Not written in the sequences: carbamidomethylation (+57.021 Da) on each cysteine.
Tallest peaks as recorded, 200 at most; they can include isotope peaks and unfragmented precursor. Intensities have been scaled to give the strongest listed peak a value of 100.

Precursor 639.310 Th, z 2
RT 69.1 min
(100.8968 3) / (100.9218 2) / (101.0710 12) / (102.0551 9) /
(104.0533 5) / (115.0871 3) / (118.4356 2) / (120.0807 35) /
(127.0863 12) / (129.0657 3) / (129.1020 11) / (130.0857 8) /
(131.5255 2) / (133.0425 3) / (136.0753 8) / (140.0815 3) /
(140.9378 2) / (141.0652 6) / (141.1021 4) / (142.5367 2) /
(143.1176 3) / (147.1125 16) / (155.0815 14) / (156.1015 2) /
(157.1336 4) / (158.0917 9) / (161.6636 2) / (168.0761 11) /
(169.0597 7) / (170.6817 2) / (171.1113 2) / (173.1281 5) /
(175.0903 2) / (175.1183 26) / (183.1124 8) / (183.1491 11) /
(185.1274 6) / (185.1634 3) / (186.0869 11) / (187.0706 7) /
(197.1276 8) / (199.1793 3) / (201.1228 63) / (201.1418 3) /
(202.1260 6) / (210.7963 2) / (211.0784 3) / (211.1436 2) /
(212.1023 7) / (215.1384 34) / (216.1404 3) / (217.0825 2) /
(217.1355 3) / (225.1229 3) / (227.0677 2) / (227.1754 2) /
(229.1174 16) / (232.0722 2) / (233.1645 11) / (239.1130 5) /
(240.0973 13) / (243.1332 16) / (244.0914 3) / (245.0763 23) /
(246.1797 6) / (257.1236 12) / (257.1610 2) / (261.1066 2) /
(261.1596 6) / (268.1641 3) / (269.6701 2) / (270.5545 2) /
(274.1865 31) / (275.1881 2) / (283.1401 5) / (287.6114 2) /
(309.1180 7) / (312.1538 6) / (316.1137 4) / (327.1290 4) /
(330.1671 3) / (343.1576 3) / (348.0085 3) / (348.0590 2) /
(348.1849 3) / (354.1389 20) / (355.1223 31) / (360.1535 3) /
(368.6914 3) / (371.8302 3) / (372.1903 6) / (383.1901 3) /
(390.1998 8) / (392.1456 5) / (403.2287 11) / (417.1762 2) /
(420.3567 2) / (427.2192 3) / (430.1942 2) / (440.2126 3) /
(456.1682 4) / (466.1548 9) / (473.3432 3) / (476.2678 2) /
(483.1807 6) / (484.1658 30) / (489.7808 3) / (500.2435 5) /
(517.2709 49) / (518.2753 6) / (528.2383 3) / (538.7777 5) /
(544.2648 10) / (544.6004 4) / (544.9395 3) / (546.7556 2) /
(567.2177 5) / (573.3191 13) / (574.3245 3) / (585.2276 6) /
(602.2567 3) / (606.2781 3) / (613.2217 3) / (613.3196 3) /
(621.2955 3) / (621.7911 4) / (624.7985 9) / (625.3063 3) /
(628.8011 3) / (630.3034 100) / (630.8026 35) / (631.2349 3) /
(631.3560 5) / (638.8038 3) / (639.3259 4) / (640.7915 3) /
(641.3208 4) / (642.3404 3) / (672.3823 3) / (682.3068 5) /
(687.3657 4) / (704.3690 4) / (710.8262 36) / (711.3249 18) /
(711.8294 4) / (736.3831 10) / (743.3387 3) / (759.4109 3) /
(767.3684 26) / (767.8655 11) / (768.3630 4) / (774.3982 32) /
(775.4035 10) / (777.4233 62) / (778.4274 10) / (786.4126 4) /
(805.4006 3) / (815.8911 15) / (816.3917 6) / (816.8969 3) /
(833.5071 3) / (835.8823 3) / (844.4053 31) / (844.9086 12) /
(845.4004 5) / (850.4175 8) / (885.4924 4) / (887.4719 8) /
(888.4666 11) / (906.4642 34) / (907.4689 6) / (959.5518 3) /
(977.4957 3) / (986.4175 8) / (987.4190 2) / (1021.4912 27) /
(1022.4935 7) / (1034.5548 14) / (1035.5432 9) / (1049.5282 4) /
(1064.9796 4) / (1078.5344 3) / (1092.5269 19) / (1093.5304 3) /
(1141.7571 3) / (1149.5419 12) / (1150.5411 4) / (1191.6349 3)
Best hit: QGADEFLNEVR
Match probability: 0.99
Modifications: none
Monoisotopic mass: 1276.6048 Da
Residues the ladder does not order: F6-L7
Marked peaks:
- 101.0710: a1
- 102.0551: E immonium
- 120.0807: F immonium
- 129.0657: int GA
- 158.0917: a2
- 168.0761: b2-18
- 169.0597: b2-17
- 175.1183: y1
- 186.0869: b2
- 187.0706: int AD
- 217.0825: int DE-28
- 227.0677: int DE-18
- 229.1174: int EV
- 233.1645: int FL-28
- 239.1130: b3-18
- 240.0973: b3-17
- 244.0914: int NE
- 245.0763: int DE
- 257.1236: b3
- 257.1610: y2-17
- 261.1596: int FL
- 274.1865: y2
- 275.1881: y2+i
- 316.1137: int ADE
- 343.1576: int NEV
- 354.1389: b4-18
- 355.1223: b4-17
- 372.1903: int EFL-18
- 390.1998: int EFL
- 392.1456: int DEF
- 403.2287: y3
- 483.1807: b5-18
- 484.1658: b5-17
- 500.2435: y4-17
- 517.2709: y4
- 518.2753: y4+i
- 630.3034: precursor-18^2
- 630.8026: precursor-18^2+i
- 631.2349: b6-17
- 743.3387: b7-18
- 759.4109: y6-18
- 777.4233: y6
- 778.4274: y6+i
- 906.4642: y7
- 907.4689: y7+i
- 986.4175: b9-18
- 987.4190: b9-18+i
- 1021.4912: y8
- 1022.4935: y8+i
- 1092.5269: y9
- 1093.5304: y9+i
- 1149.5419: y10
- 1150.5411: y10+i
Likely interfering peptide: LSEVNPM[Oxidation]LGFR (2+, m/z 639.83): b2 201.1228, b3 330.1671, y5 639.3259, y6 736.3831, y7 850.4175, y9 1078.5344

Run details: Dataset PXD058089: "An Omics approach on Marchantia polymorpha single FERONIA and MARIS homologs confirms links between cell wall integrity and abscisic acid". The sample originates from Marchantia polymorpha. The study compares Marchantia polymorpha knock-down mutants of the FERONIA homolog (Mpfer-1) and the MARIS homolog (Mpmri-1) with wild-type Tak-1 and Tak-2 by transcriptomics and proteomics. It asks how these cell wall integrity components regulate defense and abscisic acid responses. Recorded for this sample: run type: fraction series; material: thallus with rhizoids; pooled conditions: Tak-1, Tak-2, Mpfer-1, Mpmri-1; extract: strong cation exchange fractionation; fraction: SCX fraction 5. The protease here was trypsin. Data were collected with HCD fragmentation on Q Exactive Plus.